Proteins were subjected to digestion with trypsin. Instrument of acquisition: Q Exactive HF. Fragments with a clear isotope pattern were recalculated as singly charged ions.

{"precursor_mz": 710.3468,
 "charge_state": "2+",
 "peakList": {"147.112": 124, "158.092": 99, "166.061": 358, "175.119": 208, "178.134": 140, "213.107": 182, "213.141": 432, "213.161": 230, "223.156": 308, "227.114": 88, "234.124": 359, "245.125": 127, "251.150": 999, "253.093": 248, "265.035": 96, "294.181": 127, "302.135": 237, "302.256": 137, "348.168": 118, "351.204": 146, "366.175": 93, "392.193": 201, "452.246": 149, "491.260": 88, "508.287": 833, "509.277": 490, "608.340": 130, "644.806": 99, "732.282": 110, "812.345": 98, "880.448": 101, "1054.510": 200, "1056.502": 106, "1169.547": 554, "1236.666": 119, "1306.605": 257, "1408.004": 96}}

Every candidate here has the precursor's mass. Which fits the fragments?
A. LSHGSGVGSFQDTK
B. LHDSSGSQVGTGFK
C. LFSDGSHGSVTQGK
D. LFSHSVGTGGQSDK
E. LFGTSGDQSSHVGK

(B)
How many b and y ions does each candidate match? 2 for A, 13 for B, 2 for C, 2 for D and 2 for E.

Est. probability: 0.99
Annotated peaks: 147.112 is y(1); 223.156 is a(2); 251.150 is b(2); 253.093 is int(HD); 294.181 is y(2); 348.168 is b(3)-H2O; 351.204 is y(3); 366.175 is b(3); 452.246 is y(4); 491.260 is y(5)-H2O; 509.277 is y(5); 608.340 is y(6); 644.806 is y(13)-H2O++; 812.345 is b(8); 880.448 is y(9); 1054.510 is y(11); 1169.547 is y(12); 1306.605 is y(13)